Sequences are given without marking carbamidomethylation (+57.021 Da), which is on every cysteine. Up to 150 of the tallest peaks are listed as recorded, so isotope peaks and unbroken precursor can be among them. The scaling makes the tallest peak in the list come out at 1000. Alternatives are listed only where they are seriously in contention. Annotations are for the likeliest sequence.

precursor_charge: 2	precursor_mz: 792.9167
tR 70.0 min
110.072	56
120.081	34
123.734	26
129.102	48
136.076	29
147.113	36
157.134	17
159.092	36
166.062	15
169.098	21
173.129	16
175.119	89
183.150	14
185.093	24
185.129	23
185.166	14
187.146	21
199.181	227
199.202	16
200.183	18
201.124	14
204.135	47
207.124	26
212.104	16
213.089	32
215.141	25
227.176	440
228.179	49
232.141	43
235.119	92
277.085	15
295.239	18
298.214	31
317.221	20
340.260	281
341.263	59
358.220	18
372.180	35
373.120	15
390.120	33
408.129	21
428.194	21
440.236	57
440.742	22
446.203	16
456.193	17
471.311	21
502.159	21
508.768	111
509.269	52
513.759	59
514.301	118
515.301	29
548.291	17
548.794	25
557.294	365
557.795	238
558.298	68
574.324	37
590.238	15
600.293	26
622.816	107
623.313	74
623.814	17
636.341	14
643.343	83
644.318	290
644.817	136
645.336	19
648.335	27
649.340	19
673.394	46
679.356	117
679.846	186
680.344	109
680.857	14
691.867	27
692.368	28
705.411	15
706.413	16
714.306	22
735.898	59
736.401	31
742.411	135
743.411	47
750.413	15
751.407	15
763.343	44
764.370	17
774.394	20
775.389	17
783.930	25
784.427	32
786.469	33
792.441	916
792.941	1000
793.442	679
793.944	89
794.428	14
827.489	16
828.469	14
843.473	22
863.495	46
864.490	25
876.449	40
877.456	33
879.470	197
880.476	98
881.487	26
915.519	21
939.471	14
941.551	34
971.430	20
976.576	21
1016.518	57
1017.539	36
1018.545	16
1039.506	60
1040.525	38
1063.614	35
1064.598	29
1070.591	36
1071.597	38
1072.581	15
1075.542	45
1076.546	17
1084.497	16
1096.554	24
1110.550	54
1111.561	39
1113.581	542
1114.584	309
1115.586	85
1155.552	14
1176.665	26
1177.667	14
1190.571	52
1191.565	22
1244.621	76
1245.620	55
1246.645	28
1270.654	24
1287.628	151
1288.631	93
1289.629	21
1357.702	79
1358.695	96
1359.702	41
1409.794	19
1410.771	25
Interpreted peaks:
m/z 147.113: y1+ +K
m/z 204.135: y2+ +G
m/z 317.221: y3+ +L
m/z 574.324: y5+ +QE
m/z 673.394: y6+ +V
m/z 786.469: y7+ +I
m/z 915.519: y8+ +E
m/z 1075.542: y9+ +C
m/z 1190.571: y10+ +D
m/z 1287.628: y11+ +P
m/z 644.318: y11++
m/z 679.846: y12++ +A
m/z 227.176: b2+ +LL
m/z 298.214: b3+ +A
m/z 129.102: y1-H2O+
m/z 557.294: y5-NH3+
m/z 199.181: a2+
m/z 783.930: parent-H2O++
m/z 373.120: int. PDC
m/z 502.159: int. PDCE
m/z 200.183: a2+ 13C
m/z 228.179: b2+ 13C
m/z 558.298: y5-NH3+ 13C
m/z 644.817: y11++ 13C
m/z 680.344: y12++ 13C
m/z 784.427: parent-H2O++ 13C
m/z 1076.546: y9+ 13C
m/z 1191.565: y10+ 13C
m/z 1288.631: y11+ 13C
m/z 1289.629: y11+ 13C2
Peptide call: LLAPDCEIVQELGK
Posterior probability: 0.99
Runners-up: n/a
Mods: only the fixed ones
Calculated mass: 1583.8229 Da
Mass error: -2.6 ppm
Explained intensity: 25%
Bond coverage: 11 of 13
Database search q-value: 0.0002
Source protein: Exosome complex component RRP40 (Exosc3, Q7TQK4)
Position in protein: 209-222
Neutral mass: 1583.819 Da
Residues whose order the peaks leave open: Q10-E11

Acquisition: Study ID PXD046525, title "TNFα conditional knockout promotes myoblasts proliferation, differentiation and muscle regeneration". The sample under study is from Mus musculus. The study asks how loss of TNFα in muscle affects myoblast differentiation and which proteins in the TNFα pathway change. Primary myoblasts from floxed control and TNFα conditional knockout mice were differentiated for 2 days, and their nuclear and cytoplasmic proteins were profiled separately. Sample details: material: primary myoblasts; genotype: floxed control (Tnf flox); time: 2 days differentiation; extract: cytoplasmic protein fraction. The protease here was trypsin. Instrument: Orbitrap Exploris 480 (fragmentation by HCD).